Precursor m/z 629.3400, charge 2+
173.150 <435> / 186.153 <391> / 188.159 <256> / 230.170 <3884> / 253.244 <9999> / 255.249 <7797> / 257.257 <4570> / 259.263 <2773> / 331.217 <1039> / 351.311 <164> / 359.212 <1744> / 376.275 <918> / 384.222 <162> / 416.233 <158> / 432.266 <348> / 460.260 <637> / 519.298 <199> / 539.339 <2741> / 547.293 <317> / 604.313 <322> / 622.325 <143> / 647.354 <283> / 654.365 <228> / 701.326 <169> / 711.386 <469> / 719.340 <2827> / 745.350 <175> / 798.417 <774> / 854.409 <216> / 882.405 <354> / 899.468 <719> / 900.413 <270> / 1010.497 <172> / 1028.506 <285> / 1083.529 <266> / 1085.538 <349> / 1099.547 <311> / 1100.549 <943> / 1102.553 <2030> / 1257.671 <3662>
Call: [+229.1629]-ETSGDYK[+229.1629] - very high, 99%
Mods: a TMT 6/10/11-plex tag on the N-terminus and a TMT 6/10/11-plex tag on K7; Chemical formula: C49[13C]8H90N10[15N]2O19; Theoretical neutral mass: 1256.6654 Da; Mass error: +0.0 ppm; Intensity explained: 40%; Bonds covered: 6 of 6; Precursor neutral mass: 1256.665 Da; Order not shown by the fragments: none
Fragment annotation: {"230.17": "cleaved tag", "331.22": "a1", "359.21": "b1", "376.28": "y1", "432.27": "a2", "460.26": "b2", "519.30": "a3", "539.34": "y2", "547.29": "b3", "604.31": "b4", "654.37": "y3", "701.33": "b5-H2O", "711.39": "y4", "719.34": "b5", "798.42": "y5", "854.41": "a6", "882.41": "b6", "899.47": "y6", "1257.67": "p"}

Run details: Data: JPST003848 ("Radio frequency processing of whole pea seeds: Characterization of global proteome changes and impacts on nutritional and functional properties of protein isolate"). This sample is of Lathyrus oleraceus subsp. oleraceus origin. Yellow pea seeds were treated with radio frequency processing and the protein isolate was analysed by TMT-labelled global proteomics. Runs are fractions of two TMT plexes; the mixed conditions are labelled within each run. Experimental condition: material: seed protein isolate. Proteolysis: trypsin. Instrument: Q Exactive.